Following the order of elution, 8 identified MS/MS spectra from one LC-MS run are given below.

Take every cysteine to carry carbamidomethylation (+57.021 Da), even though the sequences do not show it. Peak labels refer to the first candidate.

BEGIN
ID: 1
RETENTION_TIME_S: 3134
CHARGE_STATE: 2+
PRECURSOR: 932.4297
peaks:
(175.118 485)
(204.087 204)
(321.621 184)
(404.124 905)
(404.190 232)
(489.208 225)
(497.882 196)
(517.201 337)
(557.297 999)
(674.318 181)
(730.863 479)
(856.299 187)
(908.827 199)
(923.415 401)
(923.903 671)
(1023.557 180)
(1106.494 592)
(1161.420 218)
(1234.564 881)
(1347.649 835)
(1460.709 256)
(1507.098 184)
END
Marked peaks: {"557.297": "y5", "404.124": "b3", "1234.564": "y10", "1347.649": "y11", "923.903": "p-NH3++", "1106.494": "y9", "175.118": "y1", "730.863": "y12++", "923.415": "p-H2O++", "517.201": "b4", "1460.709": "y12", "489.208": "a4", "1161.420": "b9-H2O", "674.318": "y11++"}
Call: CQDILQCTCKPGLDR 0.90
Modifications: only the fixed ones
Mass error: +0.6 ppm
Matched intensity: 83%
Backbone bonds with an ion: 6 of 14
Order not shown by the fragments: C1-D3, C7-K10, P11-D14

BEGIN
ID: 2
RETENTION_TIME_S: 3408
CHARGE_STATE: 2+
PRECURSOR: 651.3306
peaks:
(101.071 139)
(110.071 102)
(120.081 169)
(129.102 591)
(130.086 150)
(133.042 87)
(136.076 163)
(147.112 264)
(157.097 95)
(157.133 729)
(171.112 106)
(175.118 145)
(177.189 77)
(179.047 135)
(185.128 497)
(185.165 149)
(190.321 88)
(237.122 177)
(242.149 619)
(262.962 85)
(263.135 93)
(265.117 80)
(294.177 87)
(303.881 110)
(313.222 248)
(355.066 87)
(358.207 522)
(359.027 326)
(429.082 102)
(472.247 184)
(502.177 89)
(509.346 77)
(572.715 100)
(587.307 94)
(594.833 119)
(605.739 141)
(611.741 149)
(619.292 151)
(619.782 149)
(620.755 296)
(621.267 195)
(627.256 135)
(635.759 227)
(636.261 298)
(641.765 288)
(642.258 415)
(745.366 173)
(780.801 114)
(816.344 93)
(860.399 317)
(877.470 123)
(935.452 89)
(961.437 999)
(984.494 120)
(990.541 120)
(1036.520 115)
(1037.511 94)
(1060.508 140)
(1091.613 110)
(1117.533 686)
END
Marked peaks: {"961.437": "y8", "157.133": "a2", "1117.533": "y10", "242.149": "b3", "129.102": "y1-H2O", "358.207": "y3", "185.128": "b2", "860.399": "y7", "147.112": "y1", "472.247": "y4", "745.366": "y6", "130.086": "y1-NH3", "1060.508": "y9", "171.112": "int(LG)", "157.097": "int(GV)", "133.042": "imm(C(cam))"}
Call: ALGVTDCLNPNK 0.99
Modifications: only the fixed ones
Mass error: +1.6 ppm
Matched intensity: 49%
Backbone bonds with an ion: 8 of 11
Order not shown by the fragments: A1-L2, C7-L8, P10-N11

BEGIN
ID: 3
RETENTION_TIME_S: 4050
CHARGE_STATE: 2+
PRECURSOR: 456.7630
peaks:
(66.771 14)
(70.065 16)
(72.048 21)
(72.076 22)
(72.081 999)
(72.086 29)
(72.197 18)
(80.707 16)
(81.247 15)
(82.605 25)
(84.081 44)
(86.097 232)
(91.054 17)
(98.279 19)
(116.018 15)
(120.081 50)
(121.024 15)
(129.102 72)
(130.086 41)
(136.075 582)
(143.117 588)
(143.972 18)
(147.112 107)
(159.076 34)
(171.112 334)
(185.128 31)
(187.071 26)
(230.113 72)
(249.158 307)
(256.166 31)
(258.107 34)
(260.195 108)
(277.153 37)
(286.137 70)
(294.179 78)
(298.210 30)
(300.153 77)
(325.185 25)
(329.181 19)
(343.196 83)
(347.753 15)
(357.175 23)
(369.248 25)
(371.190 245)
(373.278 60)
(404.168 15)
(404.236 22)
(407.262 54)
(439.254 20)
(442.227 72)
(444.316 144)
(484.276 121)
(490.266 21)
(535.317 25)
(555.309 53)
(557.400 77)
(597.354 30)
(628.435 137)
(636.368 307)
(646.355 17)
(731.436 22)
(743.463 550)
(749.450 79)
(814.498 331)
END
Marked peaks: {"136.075": "imm(Y)", "249.158": "a2", "636.368": "y5", "86.097": "imm(L/I)", "260.195": "y2", "147.112": "y1", "343.196": "int(LTQ)", "749.450": "y6", "129.102": "y1-H2O", "407.262": "y3", "120.081": "imm(F)", "84.081": "imm(K-NH3)", "130.086": "y1-NH3", "277.153": "b2", "535.317": "y4", "325.185": "int(LTQ-H2O)", "731.436": "y6-H2O", "490.266": "int(LTQF)"}
Call: YLTQFIK 0.98
Modifications: none
Mass error: -0.2 ppm
Matched intensity: 32%
Backbone bonds with an ion: 6 of 6
Order not shown by the fragments: none

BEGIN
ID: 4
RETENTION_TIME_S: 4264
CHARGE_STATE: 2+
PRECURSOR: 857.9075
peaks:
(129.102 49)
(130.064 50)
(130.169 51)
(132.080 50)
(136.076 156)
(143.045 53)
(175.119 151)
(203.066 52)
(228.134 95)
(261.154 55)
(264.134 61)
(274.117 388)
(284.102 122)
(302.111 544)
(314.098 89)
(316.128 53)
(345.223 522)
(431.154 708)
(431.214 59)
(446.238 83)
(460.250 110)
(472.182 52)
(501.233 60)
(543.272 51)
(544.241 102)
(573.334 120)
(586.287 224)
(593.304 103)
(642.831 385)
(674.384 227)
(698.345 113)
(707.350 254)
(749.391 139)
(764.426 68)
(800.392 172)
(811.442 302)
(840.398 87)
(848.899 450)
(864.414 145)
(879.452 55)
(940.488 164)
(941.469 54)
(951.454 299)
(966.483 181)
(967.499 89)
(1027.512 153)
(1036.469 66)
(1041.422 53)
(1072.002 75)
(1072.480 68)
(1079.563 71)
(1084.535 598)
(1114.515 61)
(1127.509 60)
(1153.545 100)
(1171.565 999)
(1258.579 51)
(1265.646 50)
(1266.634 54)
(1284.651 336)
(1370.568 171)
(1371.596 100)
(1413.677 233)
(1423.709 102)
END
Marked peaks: {"1171.565": "y11", "431.154": "b3", "1084.535": "y10", "302.111": "b2", "345.223": "y3", "848.899": "p-H2O++", "274.117": "a2", "642.831": "y12++", "1284.651": "y12", "811.442": "y7", "707.350": "y13++", "1413.677": "y13", "674.384": "y6", "586.287": "y11++", "800.392": "y14++", "1370.568": "b12", "940.488": "y8", "1027.512": "y9", "175.119": "y1", "284.102": "b2-H2O", "573.334": "y5", "698.345": "y13-H2O++", "460.250": "y4", "544.241": "b4", "1153.545": "y11-H2O", "1266.634": "y12-H2O", "316.128": "int(WE)", "1041.422": "b9"}
Call: DWELSGSEHTIDGIR 0.99
Modifications: none
Mass error: +2.7 ppm
Matched intensity: 72%
Backbone bonds with an ion: 13 of 14
Order not shown by the fragments: G13-I14

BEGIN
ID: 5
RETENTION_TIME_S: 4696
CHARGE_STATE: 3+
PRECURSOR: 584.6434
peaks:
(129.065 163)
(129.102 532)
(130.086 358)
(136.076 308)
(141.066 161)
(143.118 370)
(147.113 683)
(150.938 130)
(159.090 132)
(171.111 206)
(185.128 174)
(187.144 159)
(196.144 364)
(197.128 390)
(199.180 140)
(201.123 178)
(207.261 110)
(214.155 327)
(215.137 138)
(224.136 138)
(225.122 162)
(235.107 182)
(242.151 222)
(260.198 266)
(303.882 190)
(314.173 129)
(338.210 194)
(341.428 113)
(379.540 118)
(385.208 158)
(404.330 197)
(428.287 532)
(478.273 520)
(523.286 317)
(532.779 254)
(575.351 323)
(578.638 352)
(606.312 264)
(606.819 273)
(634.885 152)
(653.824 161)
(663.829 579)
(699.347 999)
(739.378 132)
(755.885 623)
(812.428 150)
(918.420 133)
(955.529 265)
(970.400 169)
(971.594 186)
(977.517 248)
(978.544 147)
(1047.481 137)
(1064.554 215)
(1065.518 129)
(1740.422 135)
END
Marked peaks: {"699.347": "y12++", "147.113": "y1", "755.885": "y13++", "663.829": "y11++", "129.102": "y1-H2O", "428.287": "y4", "130.086": "y1-NH3", "578.638": "p-H2O+++", "214.155": "a2", "575.351": "y5", "523.286": "b5-H2O", "606.819": "y10++ M+1", "260.198": "y2", "606.312": "y10++", "532.779": "y9++", "977.517": "y8", "242.151": "b2", "1064.554": "y9", "338.210": "b3-NH3", "235.107": "int(FS)", "185.128": "int(LA)", "225.122": "b2-NH3", "653.824": "b11-H2O++", "812.428": "y14++", "224.136": "b2-H2O"}
Call: QLLADFSCNKFPAIK 0.99
Modifications: only the fixed ones
Mass error: +0.4 ppm
Matched intensity: 59%
Backbone bonds with an ion: 11 of 14
Order not shown by the fragments: C8-K10, P12-A13

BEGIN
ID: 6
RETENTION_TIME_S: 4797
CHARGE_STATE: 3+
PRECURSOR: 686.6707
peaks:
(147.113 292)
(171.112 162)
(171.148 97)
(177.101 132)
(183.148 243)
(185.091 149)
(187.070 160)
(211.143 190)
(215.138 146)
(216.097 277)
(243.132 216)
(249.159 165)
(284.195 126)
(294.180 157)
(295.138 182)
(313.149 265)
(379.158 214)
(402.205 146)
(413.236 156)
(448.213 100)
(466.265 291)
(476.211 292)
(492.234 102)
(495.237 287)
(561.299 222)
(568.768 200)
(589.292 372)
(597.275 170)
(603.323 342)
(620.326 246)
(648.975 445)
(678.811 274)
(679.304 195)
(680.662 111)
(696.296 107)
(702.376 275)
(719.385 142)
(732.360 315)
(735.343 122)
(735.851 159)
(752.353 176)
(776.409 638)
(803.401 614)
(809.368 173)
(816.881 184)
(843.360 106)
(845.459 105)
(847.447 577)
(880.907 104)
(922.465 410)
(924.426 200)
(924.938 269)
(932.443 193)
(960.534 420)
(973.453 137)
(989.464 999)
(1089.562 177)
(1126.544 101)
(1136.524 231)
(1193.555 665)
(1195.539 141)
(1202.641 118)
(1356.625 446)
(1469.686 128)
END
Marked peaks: {"989.464": "y9", "1193.555": "y11", "803.401": "y7", "847.447": "b7-H2O", "1356.625": "y12", "648.975": "y17+++", "922.465": "b8", "589.292": "b5", "603.323": "y5", "732.360": "y6", "147.113": "y1", "476.211": "int(PSQY)", "466.265": "y4", "495.237": "y9++", "216.097": "int(SQ)", "702.376": "b6", "678.811": "y12++", "313.149": "int(PSQ)", "183.148": "a2", "1136.524": "y10", "561.299": "a5", "379.158": "int(SQY)", "568.768": "y10++", "924.426": "y16++", "932.443": "y8", "211.143": "b2", "816.881": "y14++", "295.138": "int(PSQ-H2O)", "752.353": "int(PSQYLY)", "597.275": "y11++", "187.070": "int(GE)", "735.851": "y13++ M+1", "294.180": "y2", "185.091": "int(PS)", "402.205": "y7++", "1469.686": "y13", "735.343": "y13++", "680.662": "p-H2O+++", "880.907": "y15++", "1126.544": "b10"}
Call: LPSQYLYGFGEAEHTAFK 0.99
Modifications: none
Mass error: +0.4 ppm
Matched intensity: 72%
Backbone bonds with an ion: 16 of 17
Order not shown by the fragments: T15-A16

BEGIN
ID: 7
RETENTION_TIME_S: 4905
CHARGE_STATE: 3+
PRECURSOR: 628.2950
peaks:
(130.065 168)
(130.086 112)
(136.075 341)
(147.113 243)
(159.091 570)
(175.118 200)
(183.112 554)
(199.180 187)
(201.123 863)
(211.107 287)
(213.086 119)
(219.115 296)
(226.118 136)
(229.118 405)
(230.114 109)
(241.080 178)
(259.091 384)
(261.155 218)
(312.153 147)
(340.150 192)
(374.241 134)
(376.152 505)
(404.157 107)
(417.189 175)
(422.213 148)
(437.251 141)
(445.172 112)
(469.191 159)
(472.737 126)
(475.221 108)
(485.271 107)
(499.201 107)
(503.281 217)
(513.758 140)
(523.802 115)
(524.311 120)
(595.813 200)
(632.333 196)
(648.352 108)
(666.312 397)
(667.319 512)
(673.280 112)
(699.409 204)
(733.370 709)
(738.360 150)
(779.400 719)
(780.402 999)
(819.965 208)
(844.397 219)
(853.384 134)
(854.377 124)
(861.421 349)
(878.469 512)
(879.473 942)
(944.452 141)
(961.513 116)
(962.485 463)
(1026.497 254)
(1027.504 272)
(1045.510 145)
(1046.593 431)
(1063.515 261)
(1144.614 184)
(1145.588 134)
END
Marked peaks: {"201.123": "a2", "733.370": "y6", "159.091": "imm(W)", "962.485": "y8", "229.118": "b2", "861.421": "y7", "211.107": "b2-H2O", "1063.515": "y9", "147.113": "y1", "844.397": "y7-NH3", "261.155": "y2", "503.281": "y4", "340.150": "b3-H2O", "469.191": "b4-H2O", "422.213": "y7-H2O++", "1045.510": "y9-H2O", "374.241": "y3", "472.737": "y8-H2O++", "673.280": "b5", "130.086": "y1-NH3", "445.172": "int(EEW)", "485.271": "y4-H2O"}
Call: EVEEWFTTQTEELNK 0.99
Modifications: none
Mass error: -0.0 ppm
Matched intensity: 35%
Backbone bonds with an ion: 10 of 14
Order not shown by the fragments: E1-V2, E3-W5, T10-E11

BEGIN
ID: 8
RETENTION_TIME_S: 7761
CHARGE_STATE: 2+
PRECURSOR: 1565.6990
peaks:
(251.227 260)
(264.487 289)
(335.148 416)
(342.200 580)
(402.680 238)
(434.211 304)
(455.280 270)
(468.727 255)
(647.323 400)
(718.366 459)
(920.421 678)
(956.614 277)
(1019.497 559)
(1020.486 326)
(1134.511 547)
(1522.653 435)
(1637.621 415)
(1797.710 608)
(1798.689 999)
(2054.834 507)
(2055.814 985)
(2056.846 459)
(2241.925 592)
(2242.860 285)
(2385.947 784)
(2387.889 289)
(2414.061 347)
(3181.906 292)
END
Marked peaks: {"920.421": "y8", "1797.710": "y15", "342.200": "b3", "1019.497": "y9", "1134.511": "y10", "2054.834": "y18", "718.366": "y6", "1522.653": "y13", "335.148": "y2", "647.323": "y5", "434.211": "y3", "455.280": "b4"}
Call: VEILYQGSWGTVCDDSWDVSDANVVCR 0.90
Modifications: only the fixed ones
Mass error: +0.8 ppm
Matched intensity: 45%
Backbone bonds with an ion: 12 of 26
Order not shown by the fragments: V1-I3, Y5-W9, G10-V12, C13-D14, D15-W17, S20-D21, N23-V24, C26-R27

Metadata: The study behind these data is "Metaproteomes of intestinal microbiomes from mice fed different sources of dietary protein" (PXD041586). Study of how the source of dietary protein changes gut microbiota composition and function in mice, using metaproteomics of fecal samples. Conventional and germ-free C57BL/6J mice were fed a series of defined diets (soy, casein, brown rice, yeast, pea, egg white protein at 20% or 40%) for one week each, with feces collected at the end of each week. The sample: strain: C57BL/6J; material: feces; treatment: 20% casein protein diet. Proteins were subjected to digestion with trypsin. Instrument and fragmentation method: Q Exactive HF, HCD.